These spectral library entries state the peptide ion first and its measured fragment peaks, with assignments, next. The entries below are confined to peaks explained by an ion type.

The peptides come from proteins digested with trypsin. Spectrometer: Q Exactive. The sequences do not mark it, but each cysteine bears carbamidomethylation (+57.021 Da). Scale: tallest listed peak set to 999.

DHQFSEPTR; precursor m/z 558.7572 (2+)
110.0724	182	immonium H
120.0815	332	immonium F
175.1205	277	y1
225.0999	174	a2
253.0943	999	b2
373.2225	241	y3
381.1527	196	b3
501.2476	194	y8++
550.2466	267	prec-NH3++
589.2955	255	y5
736.3671	576	y6
847.3912	91	y7-NH3
864.4308	608	y7
Confidence: 0.99